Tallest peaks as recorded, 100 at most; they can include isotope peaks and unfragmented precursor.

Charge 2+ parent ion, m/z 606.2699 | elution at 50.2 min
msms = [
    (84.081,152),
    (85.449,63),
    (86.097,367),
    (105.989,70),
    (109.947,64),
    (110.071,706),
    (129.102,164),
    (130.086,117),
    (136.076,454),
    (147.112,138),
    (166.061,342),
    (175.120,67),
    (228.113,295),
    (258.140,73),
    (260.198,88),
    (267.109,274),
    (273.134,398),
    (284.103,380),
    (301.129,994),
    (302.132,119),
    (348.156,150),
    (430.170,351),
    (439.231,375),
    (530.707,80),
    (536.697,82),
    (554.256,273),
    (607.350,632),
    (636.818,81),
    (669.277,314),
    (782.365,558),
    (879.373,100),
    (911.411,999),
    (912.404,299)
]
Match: YHEIDDYTR
Conf.: high
Modifications: none; Theoretical neutral mass: 1210.5255 Da; Mass error: -0.2 ppm; Matched intensity: 65%; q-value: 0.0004; Protein match: Cell division protein FtsA (ftsA, A0AAE7TR08); Position in protein: 429-437; Protein's organism: Helicobacter pylori; Precursor neutral mass: 1210.525 Da; Order taken from the database: Y1-H2, Y7-T8
Matched peaks: y7 911.411 | b2 301.129 | immonium H 110.071 | y6 782.365 | immonium Y 136.076 | a2 273.134 | y3 439.231 | immonium L/I 86.097 | b3 430.170 | y5 669.277 | internal-HE 267.109 | y4 554.256 | b2 iso1 302.132 | y1 175.120

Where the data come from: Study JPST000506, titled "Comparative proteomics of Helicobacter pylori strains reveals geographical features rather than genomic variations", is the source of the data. The sample: organism: Helicobacter pylori. The digestion used trypsin.